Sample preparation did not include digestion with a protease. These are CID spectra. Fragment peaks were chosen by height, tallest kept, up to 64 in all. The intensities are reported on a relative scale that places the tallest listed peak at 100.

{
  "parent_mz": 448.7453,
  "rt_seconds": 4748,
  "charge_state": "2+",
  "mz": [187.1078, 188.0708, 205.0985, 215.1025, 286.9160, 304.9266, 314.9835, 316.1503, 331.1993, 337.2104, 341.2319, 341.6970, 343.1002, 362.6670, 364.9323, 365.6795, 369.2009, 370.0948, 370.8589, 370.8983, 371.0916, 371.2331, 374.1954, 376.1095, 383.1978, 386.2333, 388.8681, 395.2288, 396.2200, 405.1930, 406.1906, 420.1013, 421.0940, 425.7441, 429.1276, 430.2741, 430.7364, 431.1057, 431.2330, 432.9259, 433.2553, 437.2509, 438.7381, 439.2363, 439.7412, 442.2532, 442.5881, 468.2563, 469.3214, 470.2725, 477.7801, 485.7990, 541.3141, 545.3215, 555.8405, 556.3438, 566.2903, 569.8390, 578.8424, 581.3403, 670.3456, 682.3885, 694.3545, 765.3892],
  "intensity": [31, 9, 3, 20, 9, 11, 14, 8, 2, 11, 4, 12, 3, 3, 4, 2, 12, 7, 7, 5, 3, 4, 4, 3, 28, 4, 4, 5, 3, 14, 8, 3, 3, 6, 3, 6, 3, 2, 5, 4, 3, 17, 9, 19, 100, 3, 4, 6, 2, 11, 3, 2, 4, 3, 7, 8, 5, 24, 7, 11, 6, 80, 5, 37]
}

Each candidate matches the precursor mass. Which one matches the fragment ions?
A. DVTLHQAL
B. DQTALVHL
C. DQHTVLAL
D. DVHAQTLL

Candidate A. Matches among the b and y ions: 11 for A, 2 for B, 3 for C and 6 for D.

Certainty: 0.99
Fragment annotation: {"331.1993": "y3", "468.2563": "y4", "581.3403": "y5", "682.3885": "y6", "341.6970": "y6++", "215.1025": "b2", "316.1503": "b3", "566.2903": "b5", "694.3545": "b6", "765.3892": "b7", "383.1978": "b7++", "374.1954": "b7-H2O++", "187.1078": "a2", "439.7412": "p-H2O++"}